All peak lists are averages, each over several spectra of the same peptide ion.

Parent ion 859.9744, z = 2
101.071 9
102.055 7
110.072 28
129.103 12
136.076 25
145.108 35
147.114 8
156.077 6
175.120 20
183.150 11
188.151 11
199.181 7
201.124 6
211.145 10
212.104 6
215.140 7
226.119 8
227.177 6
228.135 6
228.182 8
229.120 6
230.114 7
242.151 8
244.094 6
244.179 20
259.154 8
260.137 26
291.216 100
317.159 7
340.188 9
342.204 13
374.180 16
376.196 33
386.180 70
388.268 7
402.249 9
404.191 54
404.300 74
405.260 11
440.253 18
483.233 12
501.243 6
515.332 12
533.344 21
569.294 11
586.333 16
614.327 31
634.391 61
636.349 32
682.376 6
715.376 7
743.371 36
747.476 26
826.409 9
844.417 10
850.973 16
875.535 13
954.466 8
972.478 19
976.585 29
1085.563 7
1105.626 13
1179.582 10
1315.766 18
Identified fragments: 291.216 is y1; 404.300 is y2; 386.180 is b3-H2O; 634.391 is y4; 404.191 is b3; 743.371 is b6; 145.108 is intact tag; 376.196 is a3; 614.327 is b5; 976.585 is y7; 260.137 is b1; 747.476 is y5; 533.344 is y3; 972.478 is b8; 1315.766 is y10; 586.333 is a5; 850.973 is parent-H2O++; 1105.626 is y8; 875.535 is y6; 483.233 is b4-H2O; 515.332 is y3-H2O; 183.150 is internal PL-CO; 569.294 is internal PLETQ; 211.145 is internal PL; 844.417 is b7; 340.188 is internal PLE; 101.071 is immonium Q; 826.409 is b7-H2O; 242.151 is internal QI; 954.466 is b8-H2O; 317.159 is b2; 715.376 is a6; 102.055 is immonium E; 230.114 is internal TQ; 1085.563 is b9; 215.140 is internal IT; 682.376 is internal PLETQI; 501.243 is b4; 212.104 is internal TQ-H2O
Best match: [iTRAQ4plex]-DGSPLETQITELK[iTRAQ4plex] 0.99
PTMs: an iTRAQ 4-plex tag on the N-terminus and an iTRAQ 4-plex tag on K13
Theoretical neutral mass: 1717.9342 Da

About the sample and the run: Derived from Plasmodium falciparum. These are HCD spectra.